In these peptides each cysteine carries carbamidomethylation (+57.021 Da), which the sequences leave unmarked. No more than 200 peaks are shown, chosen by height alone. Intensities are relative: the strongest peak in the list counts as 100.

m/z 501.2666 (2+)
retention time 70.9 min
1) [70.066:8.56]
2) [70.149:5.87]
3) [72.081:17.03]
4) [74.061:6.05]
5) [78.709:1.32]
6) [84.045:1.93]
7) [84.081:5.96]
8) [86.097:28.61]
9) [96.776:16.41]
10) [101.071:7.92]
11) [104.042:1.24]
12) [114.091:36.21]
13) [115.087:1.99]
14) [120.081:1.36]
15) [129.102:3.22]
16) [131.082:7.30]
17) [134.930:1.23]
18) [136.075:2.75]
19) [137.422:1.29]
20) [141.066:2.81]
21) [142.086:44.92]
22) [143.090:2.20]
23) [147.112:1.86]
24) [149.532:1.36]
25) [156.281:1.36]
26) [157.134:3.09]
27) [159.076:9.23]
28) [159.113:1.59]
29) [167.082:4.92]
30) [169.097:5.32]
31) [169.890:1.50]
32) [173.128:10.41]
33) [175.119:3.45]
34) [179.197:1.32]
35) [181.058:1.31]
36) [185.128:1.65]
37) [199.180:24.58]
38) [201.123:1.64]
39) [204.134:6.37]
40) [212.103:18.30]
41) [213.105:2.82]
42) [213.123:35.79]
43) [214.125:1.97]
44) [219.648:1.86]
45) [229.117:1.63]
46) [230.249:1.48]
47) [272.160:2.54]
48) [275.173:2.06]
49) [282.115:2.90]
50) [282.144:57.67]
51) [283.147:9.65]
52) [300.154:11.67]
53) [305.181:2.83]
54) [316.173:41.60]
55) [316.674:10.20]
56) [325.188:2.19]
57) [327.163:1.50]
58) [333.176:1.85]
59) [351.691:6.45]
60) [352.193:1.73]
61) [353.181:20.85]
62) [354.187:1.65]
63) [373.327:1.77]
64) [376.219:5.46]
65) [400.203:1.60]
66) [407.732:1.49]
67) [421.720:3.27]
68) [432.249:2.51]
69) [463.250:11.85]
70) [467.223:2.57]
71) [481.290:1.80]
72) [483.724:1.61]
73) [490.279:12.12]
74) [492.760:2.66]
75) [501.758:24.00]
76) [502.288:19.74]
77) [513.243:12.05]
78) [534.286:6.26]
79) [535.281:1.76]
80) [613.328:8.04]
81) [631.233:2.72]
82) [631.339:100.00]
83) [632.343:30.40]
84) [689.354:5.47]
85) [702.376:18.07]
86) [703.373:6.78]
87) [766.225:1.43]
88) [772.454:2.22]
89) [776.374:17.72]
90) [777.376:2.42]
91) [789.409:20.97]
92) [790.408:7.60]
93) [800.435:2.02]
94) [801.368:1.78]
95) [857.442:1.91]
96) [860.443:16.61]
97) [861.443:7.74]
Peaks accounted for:
70.066 → P immonium
72.081 → V immonium
74.061 → T immonium
84.081 → K-NH3 immonium
114.091 → a1
129.102 → y1-H2O
131.082 → internal AS-CO
141.066 → internal AS-H2O
142.086 → b1
143.090 → b1 13C
147.112 → y1
159.076 → internal AS
169.097 → internal AP
185.128 → a2
213.123 → b2
214.125 → b2 13C
272.160 → a3
282.144 → b3-H2O
283.147 → b3-H2O 13C
300.154 → b3
305.181 → y3
316.173 → y7^2
316.674 → y7^2 13C
327.163 → internal ASAP
351.691 → y8^2
352.193 → y8^2 13C
353.181 → b4-H2O
354.187 → b4-H2O 13C
376.219 → y4
421.720 → y10-H2O^2
463.250 → y5
534.286 → y6
613.328 → y7-H2O
631.339 → y7
632.343 → y7 13C
702.376 → y8
703.373 → y8 13C
789.409 → y9
790.408 → y9 13C
860.443 → y10
861.443 → y10 13C
Possible sequences:
1) [Acetyl]-VASAPASAGTK - 99%
Mods: acetylation on the N-terminus
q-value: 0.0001
Measured neutral mass: 1000.519 Da
Residues whose order the peaks leave open: G9-T10

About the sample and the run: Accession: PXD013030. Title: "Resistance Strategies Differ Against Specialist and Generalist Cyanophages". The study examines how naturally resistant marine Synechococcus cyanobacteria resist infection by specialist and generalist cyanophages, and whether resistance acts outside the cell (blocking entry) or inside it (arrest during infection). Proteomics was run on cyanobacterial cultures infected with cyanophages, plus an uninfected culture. Sample conditions: organism: Synechococcus; treatment: cyanophage infection. Proteins were cut into peptides with trypsin. Spectra were recorded on Q Exactive using HCD fragmentation.